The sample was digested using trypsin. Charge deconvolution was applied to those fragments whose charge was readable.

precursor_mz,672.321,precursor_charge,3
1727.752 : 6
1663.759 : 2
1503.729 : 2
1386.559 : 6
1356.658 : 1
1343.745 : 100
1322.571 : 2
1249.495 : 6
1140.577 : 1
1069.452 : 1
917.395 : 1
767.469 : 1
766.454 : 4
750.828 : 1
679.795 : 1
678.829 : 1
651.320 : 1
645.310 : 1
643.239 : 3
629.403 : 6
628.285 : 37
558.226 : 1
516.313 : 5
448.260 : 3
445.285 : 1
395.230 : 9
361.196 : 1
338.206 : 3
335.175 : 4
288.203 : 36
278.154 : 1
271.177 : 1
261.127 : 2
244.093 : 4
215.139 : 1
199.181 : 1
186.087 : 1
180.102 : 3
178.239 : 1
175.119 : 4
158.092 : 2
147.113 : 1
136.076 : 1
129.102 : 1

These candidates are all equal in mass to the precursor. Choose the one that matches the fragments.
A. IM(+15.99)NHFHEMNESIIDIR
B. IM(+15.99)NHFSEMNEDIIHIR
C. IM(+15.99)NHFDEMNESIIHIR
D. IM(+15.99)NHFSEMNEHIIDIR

Option: D; peptide: IM(+15.99)NHFSEMNEHIIDIR.

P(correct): 99%
Fragment matches:
175.119 → y1
288.203 → y2
516.313 → y4
629.403 → y5
766.454 → y6
448.260 → y7^2
1140.577 → y9
1356.658 → y11
678.829 → y11^2
1503.729 → y12
261.127 → b2
1249.495 → b10
1386.559 → b11
1727.752 → b14
158.092 → y1-NH3
271.177 → y2-NH3
1663.759 → b14-CH4SO